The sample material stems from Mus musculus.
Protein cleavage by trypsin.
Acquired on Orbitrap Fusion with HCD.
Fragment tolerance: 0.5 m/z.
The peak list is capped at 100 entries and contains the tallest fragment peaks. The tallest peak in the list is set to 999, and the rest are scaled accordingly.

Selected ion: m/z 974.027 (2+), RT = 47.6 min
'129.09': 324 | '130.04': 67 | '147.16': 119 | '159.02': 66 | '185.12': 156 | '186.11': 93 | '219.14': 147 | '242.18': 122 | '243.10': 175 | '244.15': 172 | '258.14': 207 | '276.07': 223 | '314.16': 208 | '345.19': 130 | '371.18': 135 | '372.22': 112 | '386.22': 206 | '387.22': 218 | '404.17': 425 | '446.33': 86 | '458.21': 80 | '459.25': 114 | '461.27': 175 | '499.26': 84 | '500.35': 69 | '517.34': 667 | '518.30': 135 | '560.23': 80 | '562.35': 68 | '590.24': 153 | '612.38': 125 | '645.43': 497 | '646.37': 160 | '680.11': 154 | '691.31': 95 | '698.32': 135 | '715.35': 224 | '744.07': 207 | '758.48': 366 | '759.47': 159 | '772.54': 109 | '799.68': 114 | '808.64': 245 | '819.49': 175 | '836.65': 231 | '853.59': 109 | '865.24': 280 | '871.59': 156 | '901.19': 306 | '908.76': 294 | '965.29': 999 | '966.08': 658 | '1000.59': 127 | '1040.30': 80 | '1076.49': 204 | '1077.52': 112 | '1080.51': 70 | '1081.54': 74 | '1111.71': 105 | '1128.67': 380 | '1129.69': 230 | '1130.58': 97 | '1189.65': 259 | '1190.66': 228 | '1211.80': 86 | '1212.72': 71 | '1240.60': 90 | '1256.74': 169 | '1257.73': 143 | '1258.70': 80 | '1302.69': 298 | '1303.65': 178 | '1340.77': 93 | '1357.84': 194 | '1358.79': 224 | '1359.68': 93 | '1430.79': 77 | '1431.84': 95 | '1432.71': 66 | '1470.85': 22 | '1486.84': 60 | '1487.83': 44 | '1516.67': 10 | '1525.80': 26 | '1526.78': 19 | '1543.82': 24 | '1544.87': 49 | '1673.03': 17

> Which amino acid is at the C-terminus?
Lysine, symbol K.

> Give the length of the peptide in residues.
Number of residues: 16.

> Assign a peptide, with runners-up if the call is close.
MSLEETKEQILKLQEK
Assignment confidence: confident

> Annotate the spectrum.
129.09	y1-18
147.16	y1
219.14	b2
258.14	y2-18
276.07	y2
314.16	b3-18
386.22	y3-18
387.22	y3-17
404.17	y3
461.27	b4
499.26	y4-18
517.34	y4
518.30	y4 isotope
562.35	a5
590.24	b5
645.43	y5
646.37	y5 isotope
691.31	b6
744.07	y12^2+
758.48	y6
759.47	y6 isotope
772.54	b13^2+
808.64	y13^2+
819.49	b7
836.65	b14^2+
853.59	y7-18
865.24	y14^2+
871.59	y7
901.19	b15^2+
908.76	y15^2+
965.29	precursor-18^2+
1076.49	b9
1077.52	b9 isotope
1128.67	y9
1129.69	y9 isotope
1189.65	b10
1190.66	b10 isotope
1256.74	y10
1257.73	y10 isotope
1302.69	b11
1303.65	b11 isotope
1340.77	y11-17
1357.84	y11
1430.79	b12
1486.84	y12
1487.83	y12 isotope
1525.80	b13-18
1543.82	b13

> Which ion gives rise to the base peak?
The peak at m/z 965.29 belongs to precursor-18^2+, i.e. the whole peptide after loss of water.